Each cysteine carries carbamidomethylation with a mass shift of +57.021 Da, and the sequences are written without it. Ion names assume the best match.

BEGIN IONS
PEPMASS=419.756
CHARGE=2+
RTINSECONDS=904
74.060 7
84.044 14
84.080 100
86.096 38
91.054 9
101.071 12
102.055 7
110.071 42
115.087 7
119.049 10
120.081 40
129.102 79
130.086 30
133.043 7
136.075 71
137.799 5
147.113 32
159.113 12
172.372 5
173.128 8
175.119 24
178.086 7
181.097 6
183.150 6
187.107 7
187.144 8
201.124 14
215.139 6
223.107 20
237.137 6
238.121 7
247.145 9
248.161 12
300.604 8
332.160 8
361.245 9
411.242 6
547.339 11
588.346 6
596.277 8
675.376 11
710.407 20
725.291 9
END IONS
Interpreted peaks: 147.113 = y1 | 248.161 = y2 | 361.245 = y3 | 547.339 = y5 | 710.407 = y6 | 129.102 = y1-H2O | 130.086 = y1-NH3 | 675.376 = b6-NH3 | 411.242 = p-NH3^2+ | 74.060 = immonium T | 84.080 = immonium K-NH3 | 86.096 = immonium L/I | 136.075 = immonium Y
Peptide: KYSVLTK
Match confidence: high
Formula: C39H67N9O11 | Matched intensity: 56% | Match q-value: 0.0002 | Organism: Toxoplasma gondii | Precursor neutral mass: 837.497 Da | Stretches of unproven order: S3-V4

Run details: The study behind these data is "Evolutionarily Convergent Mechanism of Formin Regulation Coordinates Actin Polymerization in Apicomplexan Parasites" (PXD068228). In terms of species, the sample is from Toxoplasma gondii ME49. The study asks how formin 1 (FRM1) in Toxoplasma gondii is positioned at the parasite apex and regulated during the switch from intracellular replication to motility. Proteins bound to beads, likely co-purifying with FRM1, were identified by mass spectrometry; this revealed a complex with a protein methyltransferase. Conditions of this sample: strain: ME49; extract: in-gel tryptic digest. The proteins underwent trypsin digestion. Measured on Orbitrap Eclipse.